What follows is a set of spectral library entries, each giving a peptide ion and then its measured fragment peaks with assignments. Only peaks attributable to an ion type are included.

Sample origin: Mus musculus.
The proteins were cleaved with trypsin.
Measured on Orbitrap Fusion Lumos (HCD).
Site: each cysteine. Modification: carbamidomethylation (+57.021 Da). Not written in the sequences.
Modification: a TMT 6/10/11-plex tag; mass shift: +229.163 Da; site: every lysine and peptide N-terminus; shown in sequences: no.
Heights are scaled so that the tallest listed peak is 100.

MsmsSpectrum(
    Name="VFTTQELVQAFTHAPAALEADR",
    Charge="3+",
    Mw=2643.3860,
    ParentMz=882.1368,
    mz=np.array([120.081, 169.097, 172.108, 175.119, 181.108, 200.103, 209.103, 212.103, 228.134, 230.113, 230.170, 239.114, 240.134, 243.134, 258.108, 301.244, 310.151, 311.171, 329.239, 361.183, 386.182, 476.307, 482.261, 553.299, 577.355, 603.309, 660.391, 678.402, 745.385, 778.467, 788.449, 806.461, 825.414, 842.437, 907.507, 913.474, 935.503, 1020.593, 1048.588, 1050.533, 1147.656, 1151.581, 1275.713, 1276.718, 1298.648, 1346.751, 1347.754, 1369.687, 1370.690, 1480.725, 1481.723, 1497.746, 1498.748, 1594.869, 1596.809, 1597.816]),
    rel_int=np.array([22, 5, 4, 30, 6, 4, 10, 3, 6, 3, 32, 6, 9, 4, 7, 9, 4, 4, 16, 11, 5, 10, 4, 7, 22, 6, 12, 23, 5, 5, 5, 33, 6, 100, 10, 46, 94, 5, 56, 29, 34, 22, 12, 15, 18, 8, 9, 14, 18, 5, 7, 10, 12, 3, 5, 7]),
    ion=["Imm-F", "int. AP", "int. QA-CO", "y1", "int. HA-CO", "int. QA", "int. HA", "int. TQ-H2O", "int. VQ", "int. TQ", "whole tag", "int. TH", "int. APA", "int. EL", "int. QE", "a1", "int. THA", "int. APAA", "b1", "y3", "int. FTH", "b2", "int. PAALE", "int. PAALEA", "b3", "y5", "b4-H2O", "b4", "y7", "a5", "b5-H2O", "b5", "y8-NH3", "y8", "a6", "y9", "b6", "a7", "b7", "y10", "b8", "y11", "b9", "b9 13C", "y12", "b10", "b10 13C", "y13", "y13 13C", "y14-NH3", "y14-NH3 13C", "y14", "y14 13C", "b12", "y15", "y15 13C"]
)
Est. probability: 99%

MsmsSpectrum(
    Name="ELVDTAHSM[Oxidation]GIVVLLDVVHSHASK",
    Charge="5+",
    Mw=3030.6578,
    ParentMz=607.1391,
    mz=np.array([187.108, 215.103, 225.098, 229.118, 230.170, 237.135, 292.096, 324.167, 328.187, 336.205, 342.203, 359.213, 376.276, 379.722, 423.235, 427.255, 439.246, 441.271, 448.251, 451.230, 463.308, 472.297, 497.786, 498.272, 532.783, 534.345, 538.314, 541.788, 547.320, 571.365, 595.828, 604.833, 615.306, 634.811, 643.816, 652.369, 661.375, 671.404, 686.393, 691.353, 700.358, 708.912, 717.917, 740.425, 740.888, 749.892, 758.436, 767.448, 769.429, 787.440, 799.427, 830.483, 840.465, 858.477, 877.484, 895.494, 967.541, 994.562, 995.536, 1082.569]),
    rel_int=np.array([3, 3, 12, 4, 7, 5, 3, 3, 6, 9, 7, 4, 10, 7, 4, 2, 13, 4, 26, 5, 30, 11, 13, 14, 8, 41, 2, 18, 15, 6, 6, 38, 22, 8, 100, 5, 33, 41, 11, 5, 84, 3, 15, 5, 3, 74, 57, 6, 2, 10, 23, 2, 4, 33, 3, 25, 3, 5, 12, 3]),
    ion=["int. VD-CO", "int. VD", "int. HS", "int. LD", "whole tag", "int. VH", "int. SM[Oxidation]G", "int. VHS", "int. LVD", "y4 2+", "int. LLD", "b1", "y1", "y5 2+", "int. VVHS", "int. LDVV", "y6-H2O 2+", "int. VLLD", "y6 2+", "int. DVVH", "y2", "b2", "y7 2+", "b7 2+", "b8-H2O 2+", "y3", "y8-H2O 2+", "b8 2+", "y8 2+", "b3", "y9-H2O 2+", "y9 2+", "b9 2+", "b10-H2O 2+", "b10 2+", "y10-H2O 2+", "y10 2+", "y4", "b4", "b11-H2O 2+", "b11 2+", "y11-H2O 2+", "y11 2+", "y5-H2O", "b12-H2O 2+", "b12 2+", "y5", "y12 2+", "b5-H2O", "b5", "b13 2+", "a6", "b6-H2O", "b6", "y6-H2O", "y6", "a7", "y7", "b7", "b8"]
)
Est. probability: 99%

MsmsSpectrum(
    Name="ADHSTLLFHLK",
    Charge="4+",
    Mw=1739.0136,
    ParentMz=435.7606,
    mz=np.array([120.081, 161.092, 171.076, 187.144, 189.087, 215.139, 223.155, 225.098, 230.170, 251.150, 253.093, 257.140, 268.145, 273.212, 277.150, 284.160, 285.135, 301.207, 302.171, 311.661, 313.713, 320.666, 359.249, 362.185, 371.190, 376.276, 387.247, 388.239, 398.219, 416.234, 418.727, 427.732, 475.268, 489.360, 525.298, 535.283, 553.293, 626.419, 640.325, 723.362, 741.372, 773.486, 836.445, 854.458]),
    rel_int=np.array([20, 2, 5, 9, 2, 7, 7, 2, 29, 7, 2, 4, 3, 4, 21, 10, 8, 10, 2, 15, 12, 10, 2, 46, 14, 63, 2, 11, 6, 100, 9, 5, 2, 69, 4, 2, 13, 16, 2, 4, 4, 8, 2, 4]),
    ion=["Imm-F", "int. ST-CO", "int. ST-H2O", "int. TL-CO", "int. ST", "int. TL", "int. HL-CO", "int. HS", "whole tag", "int. HL", "int. DH", "int. FH-CO", "b3-H2O 2+", "a1", "b3 2+", "int. STL-H2O", "int. FH", "b1", "int. STL", "b4-H2O 2+", "y3 2+", "b4 2+", "y1-NH3", "b5-H2O 2+", "b5 2+", "y1", "y4 2+", "a2", "int. LFH", "b2", "b6-H2O 2+", "b6 2+", "b7-H2O 2+", "y2", "a3", "b3-H2O", "b3", "y3", "b4", "b5-H2O", "b5", "y4", "b6-H2O", "b6"]
)
Est. probability: 99%